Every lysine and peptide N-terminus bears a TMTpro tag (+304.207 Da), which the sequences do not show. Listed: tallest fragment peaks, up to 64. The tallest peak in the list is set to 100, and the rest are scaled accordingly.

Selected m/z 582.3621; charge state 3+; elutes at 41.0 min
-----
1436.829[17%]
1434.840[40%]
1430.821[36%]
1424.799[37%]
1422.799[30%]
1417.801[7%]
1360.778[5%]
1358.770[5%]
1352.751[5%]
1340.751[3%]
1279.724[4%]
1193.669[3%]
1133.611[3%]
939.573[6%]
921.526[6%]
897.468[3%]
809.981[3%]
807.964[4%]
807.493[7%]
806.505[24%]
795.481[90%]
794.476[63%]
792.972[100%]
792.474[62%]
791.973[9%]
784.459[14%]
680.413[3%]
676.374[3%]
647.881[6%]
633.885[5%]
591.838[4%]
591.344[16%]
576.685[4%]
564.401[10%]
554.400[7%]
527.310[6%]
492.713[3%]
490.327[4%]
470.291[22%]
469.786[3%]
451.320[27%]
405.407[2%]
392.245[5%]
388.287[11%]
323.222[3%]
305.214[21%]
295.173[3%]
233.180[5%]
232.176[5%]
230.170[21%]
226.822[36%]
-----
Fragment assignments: intact tag = 305.214; b1 = 392.245; y1 = 451.320; b3^2+ = 470.291; b5^2+ = 527.310; y2 = 564.401; p-NH3^3+ = 576.685; b6^2+ = 591.344; b7^2+ = 647.881; y5 = 806.505; y6 = 921.526; b3 = 939.573
Top hit: SKDGGQLK, probability 0.99
Elemental formula: C58[13C]21H136N14[15N]6O22
Theoretical neutral mass: 1744.0665 Da
Matched intensity: 19%
Bonds covered: 6 of 7

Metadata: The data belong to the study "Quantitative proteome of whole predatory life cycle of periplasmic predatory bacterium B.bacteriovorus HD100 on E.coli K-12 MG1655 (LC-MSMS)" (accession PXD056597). The specimen is from Bdellovibrio bacteriovorus HD100. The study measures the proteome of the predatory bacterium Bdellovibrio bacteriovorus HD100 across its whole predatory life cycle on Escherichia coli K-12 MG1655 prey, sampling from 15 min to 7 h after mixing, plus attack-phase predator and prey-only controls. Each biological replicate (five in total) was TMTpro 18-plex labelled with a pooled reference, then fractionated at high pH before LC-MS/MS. Digestion of the proteins employed trypsin. Run on Orbitrap Fusion Lumos.